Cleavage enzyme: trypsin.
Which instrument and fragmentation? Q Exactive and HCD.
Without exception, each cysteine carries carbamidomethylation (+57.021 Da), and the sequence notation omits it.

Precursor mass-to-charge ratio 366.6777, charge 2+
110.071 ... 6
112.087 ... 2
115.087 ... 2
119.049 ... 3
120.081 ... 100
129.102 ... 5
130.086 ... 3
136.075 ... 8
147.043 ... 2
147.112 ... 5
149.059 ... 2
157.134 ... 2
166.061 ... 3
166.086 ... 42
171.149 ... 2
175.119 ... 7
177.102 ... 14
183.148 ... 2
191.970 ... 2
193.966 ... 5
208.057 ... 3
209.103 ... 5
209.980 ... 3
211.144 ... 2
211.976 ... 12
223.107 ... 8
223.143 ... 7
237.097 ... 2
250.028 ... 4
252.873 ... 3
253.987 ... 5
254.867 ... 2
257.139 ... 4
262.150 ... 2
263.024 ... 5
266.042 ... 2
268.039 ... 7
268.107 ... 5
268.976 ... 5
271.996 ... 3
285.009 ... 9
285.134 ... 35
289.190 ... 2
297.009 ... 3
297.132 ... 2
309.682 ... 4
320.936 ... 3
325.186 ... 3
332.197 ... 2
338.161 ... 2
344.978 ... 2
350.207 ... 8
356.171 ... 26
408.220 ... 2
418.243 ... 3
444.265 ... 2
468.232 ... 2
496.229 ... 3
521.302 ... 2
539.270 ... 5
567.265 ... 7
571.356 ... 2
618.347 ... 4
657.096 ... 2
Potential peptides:
- FHAPGGF, probability 75%
Precursor neutral mass: 731.341 Da
Peak identities: 110.071 -> Imm-H | 120.081 -> Imm-F | 166.086 -> y1 | 209.103 -> internal HA | 223.107 -> y2 | 257.139 -> a2 | 285.134 -> b2 | 338.161 -> b3-18 | 356.171 -> b3 | 539.270 -> a6 | 567.265 -> b6